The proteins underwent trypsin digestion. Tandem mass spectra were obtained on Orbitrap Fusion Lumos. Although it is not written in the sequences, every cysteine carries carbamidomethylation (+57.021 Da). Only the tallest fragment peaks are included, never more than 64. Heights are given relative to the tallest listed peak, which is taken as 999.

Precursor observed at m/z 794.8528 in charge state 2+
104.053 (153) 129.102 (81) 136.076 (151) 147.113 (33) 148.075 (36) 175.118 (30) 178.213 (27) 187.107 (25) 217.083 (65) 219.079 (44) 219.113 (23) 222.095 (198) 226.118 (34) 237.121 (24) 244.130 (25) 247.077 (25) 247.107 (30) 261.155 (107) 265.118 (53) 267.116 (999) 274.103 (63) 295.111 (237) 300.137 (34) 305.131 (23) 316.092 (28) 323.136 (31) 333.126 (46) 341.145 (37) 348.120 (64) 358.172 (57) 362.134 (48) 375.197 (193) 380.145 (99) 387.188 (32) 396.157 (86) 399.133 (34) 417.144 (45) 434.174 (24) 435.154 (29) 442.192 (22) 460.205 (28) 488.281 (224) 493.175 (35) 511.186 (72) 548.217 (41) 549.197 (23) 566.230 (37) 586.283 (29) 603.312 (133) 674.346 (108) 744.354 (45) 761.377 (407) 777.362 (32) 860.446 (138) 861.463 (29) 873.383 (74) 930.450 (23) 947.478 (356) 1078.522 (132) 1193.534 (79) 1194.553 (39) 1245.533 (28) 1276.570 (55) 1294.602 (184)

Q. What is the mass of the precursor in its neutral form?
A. Subtract 1.00728 from the m/z and multiply the result by 2: 1587.691 Da.

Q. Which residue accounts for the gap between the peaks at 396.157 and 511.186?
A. The step is 115.029; aspartate (D) has residue mass 115.027 and matches it.

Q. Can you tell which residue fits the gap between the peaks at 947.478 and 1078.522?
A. The interval measures 131.044 and matches methionine (M), residue mass 131.040.

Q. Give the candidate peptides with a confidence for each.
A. MYTDMSVSADLNNK
Assignment confidence: very strong, 99%

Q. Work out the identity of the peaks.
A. 104.053 M immonium | 129.102 y1-H2O | 136.076 Y immonium | 147.113 y1 | 187.107 internal SV | 217.083 internal TD | 219.079 internal MS | 237.121 internal YT-CO | 244.130 y2-NH3 | 247.077 internal DM | 247.107 internal YT-H2O | 261.155 y2 | 265.118 internal YT | 267.116 a2 | 274.103 internal SAD | 295.111 b2 | 348.120 internal TDM | 358.172 y3-NH3 | 362.134 internal YTD-H2O | 375.197 y3 | 380.145 internal YTD | 387.188 internal SADL | 396.157 b3 | 435.154 internal TDMS | 488.281 y4 | 493.175 b4-H2O | 511.186 b4 | 586.283 y5-NH3 | 603.312 y5 | 674.346 y6 | 744.354 y7-NH3 | 761.377 y7 | 860.446 y8 | 930.450 y9-NH3 | 947.478 y9 | 1078.522 y10 | 1193.534 y11 | 1294.602 y12

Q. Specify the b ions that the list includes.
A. b2, b3 and b4.

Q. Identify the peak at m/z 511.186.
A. m/z 511.186 = b4; the first 4 residues (MYTD), charge 1+.